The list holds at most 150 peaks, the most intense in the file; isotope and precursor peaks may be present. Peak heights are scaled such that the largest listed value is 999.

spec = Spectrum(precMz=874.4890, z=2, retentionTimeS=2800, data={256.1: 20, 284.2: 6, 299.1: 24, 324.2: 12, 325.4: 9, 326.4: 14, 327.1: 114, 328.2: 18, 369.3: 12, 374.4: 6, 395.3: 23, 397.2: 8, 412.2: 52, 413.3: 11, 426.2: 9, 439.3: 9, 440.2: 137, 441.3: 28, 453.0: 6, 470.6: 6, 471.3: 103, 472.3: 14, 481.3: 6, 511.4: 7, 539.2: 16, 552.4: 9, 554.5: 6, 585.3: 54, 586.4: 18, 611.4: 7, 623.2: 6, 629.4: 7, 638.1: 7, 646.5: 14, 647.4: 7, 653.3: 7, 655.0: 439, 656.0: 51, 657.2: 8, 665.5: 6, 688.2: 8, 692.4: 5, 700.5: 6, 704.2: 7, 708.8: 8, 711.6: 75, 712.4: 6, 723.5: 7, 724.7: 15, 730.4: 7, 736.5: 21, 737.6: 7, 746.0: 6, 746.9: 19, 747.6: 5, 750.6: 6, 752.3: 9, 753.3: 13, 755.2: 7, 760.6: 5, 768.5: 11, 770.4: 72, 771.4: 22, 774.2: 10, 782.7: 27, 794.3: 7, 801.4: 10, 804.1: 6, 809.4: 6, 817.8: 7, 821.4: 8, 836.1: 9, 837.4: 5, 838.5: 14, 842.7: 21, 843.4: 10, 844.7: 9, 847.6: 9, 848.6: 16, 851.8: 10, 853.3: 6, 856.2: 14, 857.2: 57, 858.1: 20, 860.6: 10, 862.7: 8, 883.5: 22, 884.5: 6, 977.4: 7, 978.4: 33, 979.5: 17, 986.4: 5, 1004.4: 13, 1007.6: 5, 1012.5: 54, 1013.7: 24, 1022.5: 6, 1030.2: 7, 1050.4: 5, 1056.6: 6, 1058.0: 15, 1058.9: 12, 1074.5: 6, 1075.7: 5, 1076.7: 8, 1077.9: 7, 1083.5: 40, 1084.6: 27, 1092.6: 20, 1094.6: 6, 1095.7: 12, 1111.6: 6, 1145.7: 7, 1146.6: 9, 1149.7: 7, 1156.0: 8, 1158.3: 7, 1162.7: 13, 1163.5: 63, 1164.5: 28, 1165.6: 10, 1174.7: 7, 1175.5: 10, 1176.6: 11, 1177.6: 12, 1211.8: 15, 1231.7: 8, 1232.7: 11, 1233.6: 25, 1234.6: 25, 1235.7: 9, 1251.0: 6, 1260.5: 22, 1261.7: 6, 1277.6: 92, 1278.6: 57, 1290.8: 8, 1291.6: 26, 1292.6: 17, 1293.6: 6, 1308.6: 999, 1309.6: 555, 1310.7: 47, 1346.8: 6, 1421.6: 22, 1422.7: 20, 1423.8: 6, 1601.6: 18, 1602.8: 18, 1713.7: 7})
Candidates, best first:
* AIAAIPQAEINANPNIK | 0.99
Mods: none
Calculated mass: 1746.9628 Da
Mass error: +0.4 ppm
Share of listed intensity explained: 73%
Backbone bonds with an ion: 9 of 16
Precursor neutral mass: 1746.963 Da
Stretches of unproven order: A1-A3, P6-Q7, N11-A12, P14-K17
Annotation:
* 256.1 = b3
* 299.1 = a4
* 327.1 = b4
* 412.2 = a5
* 440.2 = b5
* 441.3 = b5 isotope
* 471.3 = y4
* 472.3 = y4 isotope
* 585.3 = y5
* 586.4 = y5 isotope
* 655.0 = y12 2+
* 711.6 = y13 2+
* 736.5 = b8
* 737.6 = b8 isotope
* 770.4 = y7
* 771.4 = y7 isotope
* 883.5 = y8
* 884.5 = y8 isotope
* 978.4 = b10
* 979.5 = b10 isotope
* 1012.5 = y9
* 1013.7 = y9 isotope
* 1083.5 = y10
* 1084.6 = y10 isotope
* 1163.5 = b12
* 1164.5 = b12 isotope
* 1260.5 = b13-NH3
* 1277.6 = b13
* 1278.6 = b13 isotope
* 1291.6 = y12-NH3
* 1292.6 = y12-NH3 isotope
* 1308.6 = y12
* 1309.6 = y12 isotope
* 1421.6 = y13
* 1422.7 = y13 isotope

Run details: The proteins were cleaved with trypsin. Peptides were fragmented with CID and the spectra were recorded on LTQ Orbitrap Velos. Fragment masses are of low resolution, good to about 0.5 m/z.